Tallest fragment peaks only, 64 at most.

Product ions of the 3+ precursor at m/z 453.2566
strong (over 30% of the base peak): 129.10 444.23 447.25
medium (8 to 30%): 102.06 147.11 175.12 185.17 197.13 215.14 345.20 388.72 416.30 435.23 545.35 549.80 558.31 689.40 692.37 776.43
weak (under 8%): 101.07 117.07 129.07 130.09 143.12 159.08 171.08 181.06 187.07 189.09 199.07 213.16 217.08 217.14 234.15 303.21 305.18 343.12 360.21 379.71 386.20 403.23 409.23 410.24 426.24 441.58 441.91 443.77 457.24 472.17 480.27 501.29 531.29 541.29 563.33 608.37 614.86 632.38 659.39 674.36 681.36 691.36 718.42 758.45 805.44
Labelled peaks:
y1: 147.11
y3: 403.23
y4: 531.29
y5: 659.39
y6: 758.45
y7^2+: 443.77
y8^2+: 501.29
y9^2+: 558.31
y10^2+: 614.86
y10^3+: 410.24
y1-H2O: 129.10
y1-NH3: 130.09
y3-NH3: 386.20
y9-NH3^2+: 549.80
b6-H2O: 681.36
a1: 102.06
a2: 215.14
parent-H2O^3+: 447.25
internal NDKV: 457.24
imm. Q: 101.07
Best candidate: ELNDKVKQQQK, very high
Modifications: none | Calculated monoisotopic mass: 1356.7361 Da | Intensity explained: 31% | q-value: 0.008 | Protein match: Ribosome-recycling factor (frr, A0A1M6B384) | Order not shown by the fragments: none

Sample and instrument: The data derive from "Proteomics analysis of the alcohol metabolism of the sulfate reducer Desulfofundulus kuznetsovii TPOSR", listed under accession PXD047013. Derived from Desulfofundulus sp. TPOSR. Conditions of this sample: strain: TPOSR (DSM 110707); genome: GCF_011393055.1; material: cells; treatment: lactate (20 mM) as electron donor; time: mid-exponential phase. The peptides result from digestion with trypsin. Acquisition: HCD on Orbitrap Exploris 480.